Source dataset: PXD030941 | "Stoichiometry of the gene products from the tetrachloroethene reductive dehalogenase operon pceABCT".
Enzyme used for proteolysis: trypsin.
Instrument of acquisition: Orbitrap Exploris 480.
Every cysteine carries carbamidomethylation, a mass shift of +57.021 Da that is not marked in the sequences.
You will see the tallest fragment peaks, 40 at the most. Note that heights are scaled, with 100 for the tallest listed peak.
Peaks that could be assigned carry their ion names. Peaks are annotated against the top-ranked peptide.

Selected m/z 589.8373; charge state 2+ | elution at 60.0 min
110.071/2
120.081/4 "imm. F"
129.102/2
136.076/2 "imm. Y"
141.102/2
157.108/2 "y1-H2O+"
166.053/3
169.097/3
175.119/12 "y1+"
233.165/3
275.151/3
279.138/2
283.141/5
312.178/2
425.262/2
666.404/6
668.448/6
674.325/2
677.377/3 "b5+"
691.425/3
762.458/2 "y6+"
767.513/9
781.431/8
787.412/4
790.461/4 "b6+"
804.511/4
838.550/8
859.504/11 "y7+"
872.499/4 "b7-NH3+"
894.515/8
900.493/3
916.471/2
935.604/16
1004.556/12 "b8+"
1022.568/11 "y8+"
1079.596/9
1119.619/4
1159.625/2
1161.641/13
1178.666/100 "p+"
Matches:
  RYPFLLVDR, almost certain
Chemical formula: C56H87N15O13; Calculated mass: 1177.6608 Da; Matched intensity: 55%; Observed mass: 1177.660 Da; Stretches of unproven order: F4-L5, V7-D8